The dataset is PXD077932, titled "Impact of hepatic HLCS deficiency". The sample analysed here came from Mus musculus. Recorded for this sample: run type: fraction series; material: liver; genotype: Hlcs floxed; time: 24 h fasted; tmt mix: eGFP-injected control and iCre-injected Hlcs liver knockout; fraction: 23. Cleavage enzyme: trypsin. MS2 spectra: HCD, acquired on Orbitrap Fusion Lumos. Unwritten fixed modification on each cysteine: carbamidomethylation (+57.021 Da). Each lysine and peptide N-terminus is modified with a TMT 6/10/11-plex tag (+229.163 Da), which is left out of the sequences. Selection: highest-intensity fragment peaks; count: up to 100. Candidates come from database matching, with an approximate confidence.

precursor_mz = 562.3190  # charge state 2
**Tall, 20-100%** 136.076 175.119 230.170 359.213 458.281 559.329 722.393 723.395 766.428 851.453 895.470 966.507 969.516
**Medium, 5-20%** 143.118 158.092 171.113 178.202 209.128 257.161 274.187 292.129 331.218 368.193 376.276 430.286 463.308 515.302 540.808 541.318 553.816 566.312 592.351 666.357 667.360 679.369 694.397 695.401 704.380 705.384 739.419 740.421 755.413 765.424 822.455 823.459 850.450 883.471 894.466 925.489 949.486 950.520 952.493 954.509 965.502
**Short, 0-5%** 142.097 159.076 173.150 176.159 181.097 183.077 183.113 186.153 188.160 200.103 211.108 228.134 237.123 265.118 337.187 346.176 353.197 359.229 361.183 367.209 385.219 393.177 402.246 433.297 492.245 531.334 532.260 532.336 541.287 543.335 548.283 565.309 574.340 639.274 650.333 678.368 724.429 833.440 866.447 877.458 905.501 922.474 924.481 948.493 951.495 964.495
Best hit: EVTYQVR [0.99]
Mass error: -0.1 ppm
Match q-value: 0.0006
Protein: Beta-mannosidase (Manba, Q8K2I4)
Protein's organism: Mus musculus
Measured neutral mass: 1122.623 Da
Stretches of unproven order: none
Peak annotations: y(1) (175.119) | y(2) (274.187) | y(3) (402.246) | y(4) (565.309) | y(5) (666.357) | y(6) (765.424) | b(1) (359.213) | b(2) (458.281) | b(3) (559.329) | b(4) (722.393) | b(5) (850.450) | y(1)-NH3 (158.092) | y(2)-NH3 (257.161) | y(3)-NH3 (385.219) | y(4)-NH3 (548.283) | b(3)-H2O (541.318) | b(4)-H2O (704.380) | a(1) (331.218) | a(2) (430.286) | a(3) (531.334) | a(4) (694.397) | a(5) (822.455) | int(TYQ) (393.177) | int(VTYQ) (492.245) | immonium Y (136.076) | intact tag (230.170)